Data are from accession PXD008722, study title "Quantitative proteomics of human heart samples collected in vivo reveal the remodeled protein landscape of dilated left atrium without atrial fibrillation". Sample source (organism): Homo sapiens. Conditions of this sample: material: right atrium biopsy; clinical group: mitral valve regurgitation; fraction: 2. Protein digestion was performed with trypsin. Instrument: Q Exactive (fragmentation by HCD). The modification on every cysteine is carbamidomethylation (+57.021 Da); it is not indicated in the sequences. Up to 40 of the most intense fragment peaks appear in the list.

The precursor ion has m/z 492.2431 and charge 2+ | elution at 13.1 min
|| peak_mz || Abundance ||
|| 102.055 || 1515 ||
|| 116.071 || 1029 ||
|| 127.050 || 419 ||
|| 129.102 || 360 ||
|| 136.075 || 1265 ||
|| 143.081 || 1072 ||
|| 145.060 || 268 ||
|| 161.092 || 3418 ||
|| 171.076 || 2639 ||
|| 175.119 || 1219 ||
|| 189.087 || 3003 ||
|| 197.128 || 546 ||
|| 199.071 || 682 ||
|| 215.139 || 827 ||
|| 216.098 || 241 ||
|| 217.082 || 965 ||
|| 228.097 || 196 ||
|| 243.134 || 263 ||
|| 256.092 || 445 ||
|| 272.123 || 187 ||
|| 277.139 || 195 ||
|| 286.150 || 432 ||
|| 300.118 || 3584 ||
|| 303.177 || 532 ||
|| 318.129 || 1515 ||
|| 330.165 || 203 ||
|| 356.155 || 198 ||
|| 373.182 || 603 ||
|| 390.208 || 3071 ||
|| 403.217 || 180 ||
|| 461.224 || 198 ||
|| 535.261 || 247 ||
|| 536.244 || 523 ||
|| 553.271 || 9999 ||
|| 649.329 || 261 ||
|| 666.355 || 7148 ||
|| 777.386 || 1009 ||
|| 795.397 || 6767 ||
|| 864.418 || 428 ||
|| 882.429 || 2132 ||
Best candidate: TSEIYSQR - confident
Calculated monoisotopic mass: 982.4720 Da
Intensity explained: 91%
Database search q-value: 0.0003
Protein match: Nebulette (NEBL, O76041)
Position in protein: 551-558
Order not fixed by the main ion series: none
Explained peaks: {"y1": 175.119, "y2": 303.177, "y3": 390.208, "y4": 553.271, "y4^2+": 277.139, "y5": 666.355, "y6": 795.397, "y7": 882.429, "b2": 189.087, "b3": 318.129, "y2-NH3": 286.150, "y3-NH3": 373.182, "y4-H2O": 535.261, "y4-NH3": 536.244, "y5-NH3": 649.329, "y6-H2O": 777.386, "y7-H2O": 864.418, "b2-H2O": 171.076, "b3-H2O": 300.118, "a2": 161.092, "internal-SE-H2O": 199.071, "internal-EI-CO": 215.139, "internal-SQ": 216.098, "internal-SE": 217.082, "internal-EI": 243.134, "internal-SEI": 330.165, "Imm-E": 102.055, "Imm-Y": 136.075}